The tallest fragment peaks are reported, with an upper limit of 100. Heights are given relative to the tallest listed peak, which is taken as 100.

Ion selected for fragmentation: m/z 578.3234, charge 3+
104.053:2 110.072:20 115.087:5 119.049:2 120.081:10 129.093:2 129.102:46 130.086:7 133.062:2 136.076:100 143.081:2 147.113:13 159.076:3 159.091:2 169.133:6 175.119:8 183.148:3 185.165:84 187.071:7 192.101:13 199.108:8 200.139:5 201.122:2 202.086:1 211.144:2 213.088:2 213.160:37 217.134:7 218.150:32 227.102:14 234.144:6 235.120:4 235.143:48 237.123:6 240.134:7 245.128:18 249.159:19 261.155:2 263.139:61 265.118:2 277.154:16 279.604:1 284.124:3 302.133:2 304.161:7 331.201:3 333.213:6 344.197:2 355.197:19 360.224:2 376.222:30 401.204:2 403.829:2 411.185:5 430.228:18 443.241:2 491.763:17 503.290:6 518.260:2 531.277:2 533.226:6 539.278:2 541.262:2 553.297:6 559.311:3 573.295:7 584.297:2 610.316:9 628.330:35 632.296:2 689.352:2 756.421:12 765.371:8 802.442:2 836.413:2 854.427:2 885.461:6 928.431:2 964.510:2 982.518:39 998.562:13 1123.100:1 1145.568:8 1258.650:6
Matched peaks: 136.08: imm. Y, 185.17: a2, 263.14: int. YV, 235.14: int. YV-CO, 129.10: y1-H2O, 982.52: y9, 213.16: b2, 628.33: y6, 218.15: y2, 376.22: b3, 249.16: int. LY-CO, 355.20: int. PEK, 430.23: y4, 491.76: y9²⁺, 277.15: int. LY, 227.10: int. PE, 147.11: y1, 756.42: y7, 610.32: y6-H2O, 1145.57: y10, 199.11: int. PT, 130.09: y1-NH3, 187.07: int. DA, 573.30: y10²⁺, 553.30: int. PEKPT, 1258.65: y11, 885.46: y8, 200.14: y2-H2O, 411.19: int. PTPD, 159.08: int. DA-CO, 284.12: int. PDA, 964.51: y9-H2O, 201.12: y2-NH3, 531.28: y5, 443.24: y8²⁺, 518.26: int. YPEK, 213.09: int. PD
Ranked matches:
1. VLYVLYPEKPTPDAK (prob. 0.99)
Mods: none | Monoisotopic mass: 1731.9447 Da | Intensity explained: 77% | Bond coverage: 12 of 14 | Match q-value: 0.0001 | Neutral mass: 1731.948 Da | Residues the ladder does not order: V1-L2, P12-D13

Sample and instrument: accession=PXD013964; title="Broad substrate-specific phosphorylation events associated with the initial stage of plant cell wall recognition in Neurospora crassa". Sampled organism(s): Neurospora crassa. Recorded for this sample: strain: FGSC 2489; genotype: wild type; medium: Vogel's salts, pre-grown on 2% sucrose; treatment: glucomannodextrins; dose: 2 mM; time: 2 minute. The protease here was trypsin. Spectra from Q Exactive.